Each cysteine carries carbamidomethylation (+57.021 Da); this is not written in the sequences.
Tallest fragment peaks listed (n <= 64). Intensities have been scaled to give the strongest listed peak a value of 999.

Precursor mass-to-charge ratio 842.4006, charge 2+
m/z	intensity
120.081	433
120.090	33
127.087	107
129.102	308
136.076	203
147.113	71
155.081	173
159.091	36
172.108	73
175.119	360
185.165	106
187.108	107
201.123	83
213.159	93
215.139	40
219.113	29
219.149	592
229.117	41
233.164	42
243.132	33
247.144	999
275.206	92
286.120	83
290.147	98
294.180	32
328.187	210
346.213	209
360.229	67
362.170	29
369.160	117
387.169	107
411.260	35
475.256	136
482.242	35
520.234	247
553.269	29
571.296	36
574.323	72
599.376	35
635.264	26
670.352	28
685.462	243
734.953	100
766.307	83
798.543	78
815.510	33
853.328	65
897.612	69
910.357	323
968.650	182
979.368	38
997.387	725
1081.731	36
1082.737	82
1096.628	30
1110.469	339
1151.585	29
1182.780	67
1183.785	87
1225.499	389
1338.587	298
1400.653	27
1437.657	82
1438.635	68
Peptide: VFVLDISGSMN[+0.9840]TEDR
Match confidence: 99%
Not ruled out: none in contention
Modifications: deamidation on N11; Elemental formula: C71H114N18O27S; Calculated mass: 1682.7822 Da; Error: +2.7 ppm; Matched intensity: 67%; Source protein: VWFA domain-containing protein (DPMN_143807, A0A9D4JKC9); Order taken from the database: V1-F2, T12-E13
Ion assignments: y1 (175.12), y2 (290.15), y4 (520.23), y5 (635.26), y6 (766.31), y7 (853.33), y8 (910.36), y9 (997.39), y10 (1110.47), y11 (1225.50), y12 (1338.59), y13 (1437.66), b2 (247.14), b3 (346.21), b5 (574.32), y9-H2O (979.37), a2 (219.15), internal-VL-CO (185.17), internal-IS (201.12), internal-VL (213.16), internal-LD (229.12), internal-VLD (328.19), internal-FVL (360.23), internal-FVLD (475.26), immonium F (120.08)

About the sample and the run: Source species: Dreissena polymorpha. Cleaved with trypsin. Acquisition was done on Q Exactive HF.